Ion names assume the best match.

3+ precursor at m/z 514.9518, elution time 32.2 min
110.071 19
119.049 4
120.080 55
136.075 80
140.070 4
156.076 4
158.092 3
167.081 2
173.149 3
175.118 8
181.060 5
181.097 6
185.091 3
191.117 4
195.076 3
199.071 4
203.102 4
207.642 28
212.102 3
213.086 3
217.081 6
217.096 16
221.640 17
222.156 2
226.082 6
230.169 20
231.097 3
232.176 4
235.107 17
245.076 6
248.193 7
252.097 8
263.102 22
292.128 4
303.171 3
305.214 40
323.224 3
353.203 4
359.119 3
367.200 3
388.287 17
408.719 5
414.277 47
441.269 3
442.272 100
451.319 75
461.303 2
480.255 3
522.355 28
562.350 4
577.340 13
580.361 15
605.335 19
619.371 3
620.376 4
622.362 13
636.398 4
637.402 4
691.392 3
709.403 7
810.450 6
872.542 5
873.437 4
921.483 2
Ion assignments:
mz,ion
451.32,y1
580.36,y2
709.40,y3
810.45,y4
442.27,b1
221.64,b1^2
605.34,b2
303.17,b2^2
367.20,b3^2
562.35,y2-18
691.39,y3-18
921.48,y5-17
408.72,b4-18^2
414.28,a1
577.34,a2
203.10,internal TE-28
213.09,internal TE-18
231.10,internal TE
292.13,internal YQ
110.07,immonium H
136.08,immonium Y
305.21,cleaved tag
Putative peptide: (tmtpro)-HYQTEEK(tmtpro)
Confidence: very strong
Molecular formula: C56[13C]14H109N13[15N]4O21
Calculated mass: 1541.8335 Da
Error: +0.0 ppm
Intensity explained: 57%
Cleavages seen: 6 of 6
From protein: General transcription factor IIF subunit 2 (Gtf2f2, Q8R0A0)
Organism: Mus musculus
Neutral mass: 1541.834 Da
Residues the ladder does not order: none

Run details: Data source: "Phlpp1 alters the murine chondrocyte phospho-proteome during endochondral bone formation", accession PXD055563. Species of origin: Mus musculus. Protease: trypsin. The data come from Orbitrap Fusion Lumos.